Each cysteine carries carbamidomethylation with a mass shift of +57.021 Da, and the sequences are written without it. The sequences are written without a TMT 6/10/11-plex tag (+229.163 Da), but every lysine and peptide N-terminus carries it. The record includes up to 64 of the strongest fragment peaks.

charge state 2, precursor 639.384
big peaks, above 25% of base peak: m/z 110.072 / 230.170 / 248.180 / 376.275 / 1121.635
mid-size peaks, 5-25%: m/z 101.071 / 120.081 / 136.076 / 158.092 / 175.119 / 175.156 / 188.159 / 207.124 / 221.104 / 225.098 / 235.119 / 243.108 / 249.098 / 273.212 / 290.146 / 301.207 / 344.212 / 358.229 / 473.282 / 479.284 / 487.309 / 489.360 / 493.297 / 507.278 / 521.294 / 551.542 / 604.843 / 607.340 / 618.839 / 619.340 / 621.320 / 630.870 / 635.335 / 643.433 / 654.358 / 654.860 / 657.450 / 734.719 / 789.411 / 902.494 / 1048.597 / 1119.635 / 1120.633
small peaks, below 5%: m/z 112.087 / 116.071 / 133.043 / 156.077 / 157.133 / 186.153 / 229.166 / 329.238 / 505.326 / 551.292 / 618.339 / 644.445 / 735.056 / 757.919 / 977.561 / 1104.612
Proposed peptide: AGYNPGLK
Confidence: almost certain
Molecular formula: C53[13C]8H98N12[15N]2O15 | Monoisotopic mass: 1276.7545 Da | Bonds covered: 6 of 7 | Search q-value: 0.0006 | Source protein: Ig heavy chain variable region (A0A6B9SE62) | Position in protein: 57-64 | Species: Bos taurus | Measured neutral mass: 1276.753 Da | Residues whose order the peaks leave open: P5-G6
Identified fragments: 376.275 y1, 489.360 y2, 643.433 y4, 977.561 y7, 301.207 b1, 358.229 b2, 521.294 b3, 635.335 b4, 789.411 b6, 902.494 b7, 273.212 a1, 493.297 a3, 607.340 a4, 630.870 precursor-NH3²⁺, 136.076 immonium Y, 230.170 intact tag

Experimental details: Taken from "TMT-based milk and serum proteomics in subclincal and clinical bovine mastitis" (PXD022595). Material from Bos taurus was analysed. Recorded for this sample: material: serum. Cleavage enzyme: trypsin. Instrument used: Q Exactive.